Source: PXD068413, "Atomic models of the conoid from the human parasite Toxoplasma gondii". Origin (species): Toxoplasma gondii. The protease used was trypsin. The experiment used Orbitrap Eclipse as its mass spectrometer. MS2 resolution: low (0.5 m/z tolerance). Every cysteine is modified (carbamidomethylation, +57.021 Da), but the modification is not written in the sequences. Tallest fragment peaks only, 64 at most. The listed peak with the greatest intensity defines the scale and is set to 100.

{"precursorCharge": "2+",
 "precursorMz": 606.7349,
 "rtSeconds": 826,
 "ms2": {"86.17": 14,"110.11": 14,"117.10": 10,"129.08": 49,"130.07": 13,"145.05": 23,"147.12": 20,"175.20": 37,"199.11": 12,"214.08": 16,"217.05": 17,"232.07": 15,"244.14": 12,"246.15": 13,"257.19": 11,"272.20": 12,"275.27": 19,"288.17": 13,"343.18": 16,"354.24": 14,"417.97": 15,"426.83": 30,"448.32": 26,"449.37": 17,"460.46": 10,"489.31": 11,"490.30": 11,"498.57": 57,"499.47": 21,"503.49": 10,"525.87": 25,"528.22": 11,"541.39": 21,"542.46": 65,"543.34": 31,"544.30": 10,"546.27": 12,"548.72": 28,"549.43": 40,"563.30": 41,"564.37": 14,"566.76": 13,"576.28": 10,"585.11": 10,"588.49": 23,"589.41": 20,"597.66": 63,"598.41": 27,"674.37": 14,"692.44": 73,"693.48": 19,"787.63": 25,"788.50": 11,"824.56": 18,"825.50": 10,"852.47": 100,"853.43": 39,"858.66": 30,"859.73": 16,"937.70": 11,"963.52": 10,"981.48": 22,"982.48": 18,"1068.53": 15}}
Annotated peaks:
* 175.20 = y1+ +R
* 288.17 = y2+ +I
* 448.32 = y3+ +C
* 563.30 = y4+ +D
* 692.44 = y5+ +E
* 852.47 = y6+ +C
* 426.83 = y6++
* 981.48 = y7+ +E
* 1068.53 = y8+ +S
* 145.05 = b2+ +SG
* 232.07 = b3+ +S
* 546.27 = y4-NH3+
* 674.37 = y5-H2O+
* 214.08 = b3-H2O+
* 343.18 = b4-H2O+
* 117.10 = a2+
* 597.66 = precursor-H2O++
* 86.17 = imm L/I
* 564.37 = y4+ M+1
* 693.48 = y5+ M+1
* 853.43 = y6+ M+1
Assignment: SGSECEDCIR, 99%
Modifications: only the fixed ones
Molecular formula: C44H73N15O21S2
Calculated mass: 1211.4547 Da
Bonds covered: 8 of 9
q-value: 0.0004
Protein: Uncharacterized protein (TGRH88_011720, A0A7J6KBA1)
Order taken from the database: S1-G2